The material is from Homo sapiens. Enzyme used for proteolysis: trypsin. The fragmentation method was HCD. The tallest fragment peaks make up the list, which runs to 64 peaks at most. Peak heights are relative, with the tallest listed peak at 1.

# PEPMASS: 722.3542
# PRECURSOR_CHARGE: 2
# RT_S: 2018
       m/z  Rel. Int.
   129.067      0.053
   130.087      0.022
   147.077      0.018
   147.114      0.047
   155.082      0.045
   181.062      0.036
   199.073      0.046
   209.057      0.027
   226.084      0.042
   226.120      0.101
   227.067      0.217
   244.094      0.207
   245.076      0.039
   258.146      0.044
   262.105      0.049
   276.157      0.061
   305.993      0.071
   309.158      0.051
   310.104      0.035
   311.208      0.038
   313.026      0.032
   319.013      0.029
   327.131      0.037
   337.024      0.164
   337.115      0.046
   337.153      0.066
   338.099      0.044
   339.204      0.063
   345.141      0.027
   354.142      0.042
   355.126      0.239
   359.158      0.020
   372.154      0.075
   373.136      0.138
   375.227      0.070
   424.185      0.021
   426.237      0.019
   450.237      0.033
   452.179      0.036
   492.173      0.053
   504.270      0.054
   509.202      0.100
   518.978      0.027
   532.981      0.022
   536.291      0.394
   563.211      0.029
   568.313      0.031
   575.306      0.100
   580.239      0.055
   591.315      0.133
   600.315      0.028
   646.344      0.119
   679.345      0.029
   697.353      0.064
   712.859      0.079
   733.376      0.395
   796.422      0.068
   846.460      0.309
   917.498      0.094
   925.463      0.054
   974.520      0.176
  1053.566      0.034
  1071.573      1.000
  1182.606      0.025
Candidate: QDQ[Deamidated]PGALSAAEVEK
Confidence: weak
Alternative assignments: QDQPGALSAAEVEK picked at isotope +1 [very weak]; Q[Deamidated]DQPGALSAAEVEK [very weak]
Species: Homo sapiens
Observed mass: 1442.694 Da
Peak assignments, assuming the first:
129.07  int GA
130.09  y1-NH3
147.11  y1
155.08  int PG
226.08  b2-H2O
226.12  int PGA
227.07  b2-NH3
244.09  b2
245.08  int DQ[Deamidated]
258.15  y2-H2O
276.16  y2
339.20  int PGAL
345.14  a3
355.13  b3-H2O
359.16  int SAAE
373.14  b3
375.23  y3
426.24  int PGALS
452.18  b4-H2O
504.27  y4
509.20  b5-H2O
536.29  y11^2+
575.31  y5
580.24  b6-H2O
646.34  y6
733.38  y7
846.46  y8
917.50  y9
974.52  y10
1053.57  y11-H2O
1071.57  y11
1182.61  y12-H2O